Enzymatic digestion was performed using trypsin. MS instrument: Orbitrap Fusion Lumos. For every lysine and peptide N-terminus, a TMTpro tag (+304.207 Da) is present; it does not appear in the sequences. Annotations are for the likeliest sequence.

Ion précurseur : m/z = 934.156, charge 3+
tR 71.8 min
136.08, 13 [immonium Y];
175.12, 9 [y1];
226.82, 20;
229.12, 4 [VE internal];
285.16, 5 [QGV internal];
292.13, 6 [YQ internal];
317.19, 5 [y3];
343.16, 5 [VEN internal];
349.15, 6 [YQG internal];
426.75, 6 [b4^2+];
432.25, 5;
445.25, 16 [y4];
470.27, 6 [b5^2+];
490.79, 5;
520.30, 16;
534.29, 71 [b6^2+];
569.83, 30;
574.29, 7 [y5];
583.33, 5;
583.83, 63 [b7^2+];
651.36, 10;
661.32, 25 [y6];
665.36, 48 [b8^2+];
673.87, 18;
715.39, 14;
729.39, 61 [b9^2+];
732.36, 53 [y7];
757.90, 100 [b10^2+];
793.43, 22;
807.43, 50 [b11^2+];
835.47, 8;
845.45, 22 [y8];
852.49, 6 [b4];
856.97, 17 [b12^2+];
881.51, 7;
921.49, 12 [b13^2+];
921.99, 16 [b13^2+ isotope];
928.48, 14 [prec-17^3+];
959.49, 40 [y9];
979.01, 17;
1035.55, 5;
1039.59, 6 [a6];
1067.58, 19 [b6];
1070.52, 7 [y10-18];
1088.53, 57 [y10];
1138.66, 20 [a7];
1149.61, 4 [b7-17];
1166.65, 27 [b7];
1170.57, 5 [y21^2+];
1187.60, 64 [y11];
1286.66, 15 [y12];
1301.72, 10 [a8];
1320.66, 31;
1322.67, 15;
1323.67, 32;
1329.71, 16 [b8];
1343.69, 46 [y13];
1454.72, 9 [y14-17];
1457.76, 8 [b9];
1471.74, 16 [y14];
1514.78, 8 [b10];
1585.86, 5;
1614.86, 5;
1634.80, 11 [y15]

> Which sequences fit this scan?
RYVESQVYQGVVENLASEQAAR
Probability correct: 99%

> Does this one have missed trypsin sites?
The number of missed sites is 1: after R1.

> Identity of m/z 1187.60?
That peak, m/z 1187.60, is y11: the last 11 residues (VENLASEQAAR), charge 1+.

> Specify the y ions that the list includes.
y1, y3, y4, y5, y6, y7, y8, y9, y10, y11, y12, y13, y14, y15 and y21.

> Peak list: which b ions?
b4, b5, b6, b7, b8, b9, b10, b11, b12 and b13.